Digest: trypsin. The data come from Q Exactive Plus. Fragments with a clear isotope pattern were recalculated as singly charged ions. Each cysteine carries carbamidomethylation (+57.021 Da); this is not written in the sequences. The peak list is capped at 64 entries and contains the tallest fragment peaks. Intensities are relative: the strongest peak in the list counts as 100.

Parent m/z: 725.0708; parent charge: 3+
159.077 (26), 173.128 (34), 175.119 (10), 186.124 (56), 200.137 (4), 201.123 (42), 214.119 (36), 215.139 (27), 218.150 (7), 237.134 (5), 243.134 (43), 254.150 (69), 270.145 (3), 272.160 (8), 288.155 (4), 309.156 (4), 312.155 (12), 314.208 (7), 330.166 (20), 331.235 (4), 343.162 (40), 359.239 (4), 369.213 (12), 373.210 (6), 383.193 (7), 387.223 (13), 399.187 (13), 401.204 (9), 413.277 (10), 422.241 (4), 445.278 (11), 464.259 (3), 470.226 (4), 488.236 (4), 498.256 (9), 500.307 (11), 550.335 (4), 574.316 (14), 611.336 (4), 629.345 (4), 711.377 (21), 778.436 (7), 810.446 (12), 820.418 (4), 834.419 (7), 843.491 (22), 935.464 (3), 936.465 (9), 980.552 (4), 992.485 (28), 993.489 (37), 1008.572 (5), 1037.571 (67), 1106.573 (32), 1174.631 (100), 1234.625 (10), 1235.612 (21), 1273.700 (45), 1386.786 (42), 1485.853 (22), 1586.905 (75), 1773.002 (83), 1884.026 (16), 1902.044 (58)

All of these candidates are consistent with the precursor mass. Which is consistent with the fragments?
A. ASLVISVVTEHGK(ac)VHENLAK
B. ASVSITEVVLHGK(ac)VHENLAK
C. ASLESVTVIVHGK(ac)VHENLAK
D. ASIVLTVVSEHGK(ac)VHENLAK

ASLESVTVIVHGK(ac)VHENLAK, listed as C.

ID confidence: strong
Annotated peaks: 1174.631 y10 | 1773.002 y16 | 1586.905 y14 | 254.150 b3-H2O | 1037.571 y9 | 1902.044 y17 | 1273.700 y11 | 243.134 int(LE) | 201.123 y2-NH3 | 1386.786 y12 | 215.139 int(LE-CO) | 159.077 b2 | 843.491 y15^2 | 1485.853 y13 | 711.377 y6 | 330.166 int(SLE) | 1884.026 y17-H2O | 574.316 y5 | 387.223 int(SVTV) | 810.446 y7 | 312.155 int(SLE-H2O) | 445.278 y4 | 413.277 int(VTVI) | 401.204 b4 | 272.160 b3 | 314.208 y3-NH3 | 383.193 b4-H2O | 218.150 y2 | 373.210 a4 | 237.134 int(VH) | 470.226 b5-H2O | 980.552 y8 | 488.236 b5 | 331.235 y3 | 288.155 int(SVT) | 464.259 int(VHGK(ac)) | 270.145 int(SVT-H2O)